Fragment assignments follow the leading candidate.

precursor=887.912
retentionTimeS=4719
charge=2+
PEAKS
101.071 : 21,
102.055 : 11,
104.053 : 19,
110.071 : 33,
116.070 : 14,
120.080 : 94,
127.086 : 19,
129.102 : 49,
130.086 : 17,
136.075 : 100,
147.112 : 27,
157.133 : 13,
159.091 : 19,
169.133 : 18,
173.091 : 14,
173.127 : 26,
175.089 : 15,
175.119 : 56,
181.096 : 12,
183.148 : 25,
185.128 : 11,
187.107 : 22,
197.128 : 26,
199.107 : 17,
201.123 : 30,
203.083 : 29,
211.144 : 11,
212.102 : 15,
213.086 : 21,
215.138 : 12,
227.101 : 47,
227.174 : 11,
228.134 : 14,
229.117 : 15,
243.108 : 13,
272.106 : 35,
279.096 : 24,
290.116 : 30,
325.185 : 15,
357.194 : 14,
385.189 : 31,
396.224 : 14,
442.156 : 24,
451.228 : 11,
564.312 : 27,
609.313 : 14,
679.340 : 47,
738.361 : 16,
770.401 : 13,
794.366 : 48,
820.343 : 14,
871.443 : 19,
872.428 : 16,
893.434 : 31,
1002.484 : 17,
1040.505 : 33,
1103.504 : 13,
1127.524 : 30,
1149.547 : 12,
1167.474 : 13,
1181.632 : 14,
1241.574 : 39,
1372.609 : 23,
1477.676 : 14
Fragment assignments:
- y1, 175.119
- y3, 451.228
- y4, 564.312
- y5, 679.340
- y6, 794.366
- y7, 893.434
- y8, 1040.505
- y9, 1127.524
- y10, 1241.574
- y11, 1372.609
- b2, 203.083
- b3, 290.116
- b3-H2O, 272.106
- b4-H2O, 385.189
- a2, 175.089
- E immonium, 102.055
- M immonium, 104.053
- F immonium, 120.080
Putative peptide: AMSIMNSFVN(deam)DLFER
Estimated probability: 0.99
PTMs: deamidation on N10
Formula: C77H119N19O25S2
Intensity explained: 39%
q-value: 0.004
Measured neutral mass: 1773.809 Da

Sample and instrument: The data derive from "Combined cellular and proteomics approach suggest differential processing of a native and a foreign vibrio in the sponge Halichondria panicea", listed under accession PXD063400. Protease: trypsin. For these measurements the instrument was Q Exactive Plus and fragmentation was done by HCD.